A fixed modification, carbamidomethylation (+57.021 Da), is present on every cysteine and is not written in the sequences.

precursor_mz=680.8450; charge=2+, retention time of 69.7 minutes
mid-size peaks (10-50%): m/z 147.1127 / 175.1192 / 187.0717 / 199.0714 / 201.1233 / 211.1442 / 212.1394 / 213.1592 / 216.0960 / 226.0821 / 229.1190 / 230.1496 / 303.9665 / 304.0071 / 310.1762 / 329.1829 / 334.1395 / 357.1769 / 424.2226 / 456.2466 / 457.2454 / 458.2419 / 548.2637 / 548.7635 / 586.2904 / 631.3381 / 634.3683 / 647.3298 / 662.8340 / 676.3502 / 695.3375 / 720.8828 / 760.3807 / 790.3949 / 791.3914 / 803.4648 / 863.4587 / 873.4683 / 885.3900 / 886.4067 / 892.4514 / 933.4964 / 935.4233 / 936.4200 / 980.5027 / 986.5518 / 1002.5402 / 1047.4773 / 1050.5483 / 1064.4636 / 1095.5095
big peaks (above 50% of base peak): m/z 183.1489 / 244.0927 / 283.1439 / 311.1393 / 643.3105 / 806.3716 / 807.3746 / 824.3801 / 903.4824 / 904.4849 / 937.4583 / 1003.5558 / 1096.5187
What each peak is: 147.1127 -> y1, 695.3375 -> y6, 824.3801 -> y7, 937.4583 -> y8, 1050.5483 -> y9, 311.1393 -> b2, 424.2226 -> b3, 631.3381 -> y6-CH4SO, 760.3807 -> y7-CH4SO, 806.3716 -> y7-H2O, 873.4683 -> y8-CH4SO, 986.5518 -> y9-CH4SO, 283.1439 -> a2
Putative IDs:
  YFILESNSM[+15.9949]LK (99%)
Modified residues: oxidation on M9
Formula: C62H97N13O19S
Share of listed intensity explained: 27%
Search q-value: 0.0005
Organism: Bos taurus
Observed mass: 1359.675 Da
Probably mixed in: GADLVLNSLAEEK (2+, m/z 679.86): 244.0927 -> b3, 357.1769 -> b4, 456.2466 -> b5, 676.3502 -> y6, 790.3949 -> y7, 903.4824 -> y8, 1002.5402 -> y9

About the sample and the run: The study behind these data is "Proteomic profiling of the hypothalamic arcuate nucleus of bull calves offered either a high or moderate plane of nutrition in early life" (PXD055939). Sample species: Bos taurus. Sample conditions: material: hypothalamic arcuate nucleus. Protein cleavage by trypsin. Spectra from Q Exactive HF, fragmentation method HCD.